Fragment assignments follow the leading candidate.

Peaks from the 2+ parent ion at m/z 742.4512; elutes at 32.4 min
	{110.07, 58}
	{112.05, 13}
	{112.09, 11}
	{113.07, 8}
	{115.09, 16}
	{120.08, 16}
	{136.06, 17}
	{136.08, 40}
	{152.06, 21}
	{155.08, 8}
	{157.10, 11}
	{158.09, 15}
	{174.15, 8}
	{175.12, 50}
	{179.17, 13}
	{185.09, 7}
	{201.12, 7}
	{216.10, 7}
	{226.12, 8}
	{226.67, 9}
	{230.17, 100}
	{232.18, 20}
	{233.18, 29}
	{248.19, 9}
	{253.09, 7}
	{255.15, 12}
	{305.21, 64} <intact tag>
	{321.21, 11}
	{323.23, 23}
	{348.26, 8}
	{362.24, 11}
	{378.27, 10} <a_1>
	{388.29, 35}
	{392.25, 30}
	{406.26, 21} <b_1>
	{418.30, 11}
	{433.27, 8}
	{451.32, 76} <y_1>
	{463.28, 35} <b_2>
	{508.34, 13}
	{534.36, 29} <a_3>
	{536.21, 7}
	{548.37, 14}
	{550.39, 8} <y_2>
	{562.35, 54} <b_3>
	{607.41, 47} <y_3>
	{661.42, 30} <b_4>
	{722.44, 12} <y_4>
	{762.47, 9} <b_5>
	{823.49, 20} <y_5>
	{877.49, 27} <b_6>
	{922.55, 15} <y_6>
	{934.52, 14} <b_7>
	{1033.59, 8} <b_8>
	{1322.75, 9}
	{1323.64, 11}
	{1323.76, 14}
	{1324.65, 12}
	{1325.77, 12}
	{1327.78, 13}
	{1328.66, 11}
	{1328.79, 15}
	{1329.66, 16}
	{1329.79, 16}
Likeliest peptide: (+304.21)-TGVVTDGVK(+304.21), probability 99%
Modifications: a TMTpro tag on the N-terminus and a TMTpro tag on K9; Mass error: -1.6 ppm; Share of listed intensity explained: 37%; Backbone bonds with an ion: 8 of 8; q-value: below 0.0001; Protein: Electron transfer flavoprotein subunit beta (ETFB, P38117); Residues: 27-35; Taxon: Homo sapiens; Neutral mass: 1482.888 Da; Order not fixed by the main ion series: none

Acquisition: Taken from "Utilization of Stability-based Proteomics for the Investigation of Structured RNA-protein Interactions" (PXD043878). Sample source (organism): Homo sapiens. Proteins were proteolysed with trypsin. Spectra were acquired by HCD fragmentation; the instrument was Orbitrap Exploris 480.